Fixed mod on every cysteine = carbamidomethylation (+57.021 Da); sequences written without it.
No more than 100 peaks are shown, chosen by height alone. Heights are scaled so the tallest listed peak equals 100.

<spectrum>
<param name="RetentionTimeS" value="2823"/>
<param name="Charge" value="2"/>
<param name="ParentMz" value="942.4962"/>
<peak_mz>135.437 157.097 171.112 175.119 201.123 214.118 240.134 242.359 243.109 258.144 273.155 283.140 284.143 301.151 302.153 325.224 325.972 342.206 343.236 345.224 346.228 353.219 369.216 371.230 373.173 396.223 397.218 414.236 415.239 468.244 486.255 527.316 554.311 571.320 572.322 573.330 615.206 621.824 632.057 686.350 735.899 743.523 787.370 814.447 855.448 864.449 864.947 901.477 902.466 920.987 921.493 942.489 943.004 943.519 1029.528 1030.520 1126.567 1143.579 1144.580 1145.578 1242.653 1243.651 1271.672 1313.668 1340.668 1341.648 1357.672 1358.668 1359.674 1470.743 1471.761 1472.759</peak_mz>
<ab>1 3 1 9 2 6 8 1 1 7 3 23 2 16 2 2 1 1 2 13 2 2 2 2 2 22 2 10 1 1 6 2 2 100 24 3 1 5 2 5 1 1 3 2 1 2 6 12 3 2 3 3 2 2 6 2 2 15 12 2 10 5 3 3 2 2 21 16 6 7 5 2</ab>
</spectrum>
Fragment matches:
175.119 → y1+
345.224 → y3+
571.320 → y5+
686.350 → y6+
814.447 → y7+
901.477 → y8+
1029.528 → y9+
1143.579 → y10+
1242.653 → y11+
621.824 → y11++
1357.672 → y12+
1470.743 → y13+
864.449 → y16++
157.097 → b1+
214.118 → b2+
301.151 → b3+
414.236 → b4+
527.316 → b5+
855.448 → b8+
1313.668 → b12+
1126.567 → y10-NH3+
283.140 → b3-H2O+
396.223 → b4-H2O+
273.155 → a3+
942.489 → prec++
171.112 → int(GL)
201.123 → int(SL)
240.134 → int(GSL-H2O)
243.109 → int(NQ)
258.144 → int(GSL)
371.230 → int(GSLI)
284.143 → b3-H2O+ isotope
302.153 → b3+ isotope
346.228 → y3+ isotope
415.239 → b4+ isotope
572.322 → y5+ isotope
573.330 → y5+ 2nd isotope
1144.580 → y10+ isotope
1145.578 → y10+ 2nd isotope
1243.651 → y11+ isotope
1358.668 → y12+ isotope
1359.674 → y12+ 2nd isotope
Ranked matches:
1. (+43.01)-IGSLIDVNQSKDPEGLR (0.99)
Modifications: carbamylation on the N-terminus
Formula: C79H134N24O29
Error: +1.6 ppm
Bonds covered: 14 of 16
Stretches of unproven order: P13-E14, G15-L16

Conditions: The sample under study is from Homo sapiens. Recorded for this sample: material: lung tissue; clinical group: lung squamous cell carcinoma tumor; method: label-free LC-MS/MS, Q Exactive, basic reversed-phase fractionation; fraction: bRPLC fraction 07. The enzyme used for digestion was trypsin. Note that fragmentation was by HCD.